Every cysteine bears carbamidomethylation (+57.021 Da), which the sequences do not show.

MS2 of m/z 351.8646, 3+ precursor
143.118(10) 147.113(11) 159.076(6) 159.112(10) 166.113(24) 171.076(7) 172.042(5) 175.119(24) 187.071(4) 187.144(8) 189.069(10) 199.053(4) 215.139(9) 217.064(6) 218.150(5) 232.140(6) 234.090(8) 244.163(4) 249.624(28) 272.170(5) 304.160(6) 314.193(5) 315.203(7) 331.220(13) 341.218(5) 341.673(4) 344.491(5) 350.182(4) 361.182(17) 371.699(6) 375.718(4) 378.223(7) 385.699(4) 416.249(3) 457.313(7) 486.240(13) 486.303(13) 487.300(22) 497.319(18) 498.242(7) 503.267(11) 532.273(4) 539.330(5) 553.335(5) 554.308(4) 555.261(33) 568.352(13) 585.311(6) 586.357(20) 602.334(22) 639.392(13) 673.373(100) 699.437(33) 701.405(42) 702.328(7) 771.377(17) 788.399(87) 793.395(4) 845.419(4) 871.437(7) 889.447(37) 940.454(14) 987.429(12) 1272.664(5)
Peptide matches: {"TNAQAAPKPR": "90%"}
PTMs: none
Monoisotopic mass: 1052.5727 Da
Precursor mass error: -0.7 ppm
Matched intensity: 10%
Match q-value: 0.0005
Residues whose order the peaks leave open: T1-Q4, P7-K8
Fragment matches:
- 175.12: y1
- 272.17: y2
- 497.32: y4
- 568.35: y5
- 639.39: y6
- 486.24: b5
- 375.72: y7-NH3++

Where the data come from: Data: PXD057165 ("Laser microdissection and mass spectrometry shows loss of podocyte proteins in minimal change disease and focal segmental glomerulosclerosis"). Derived from Homo sapiens. Experimental condition: material: kidney glomeruli (laser-microdissected, FFPE biopsy); clinical group: membranous nephropathy. The peptides come from proteins digested with trypsin. Instrument = Q Exactive.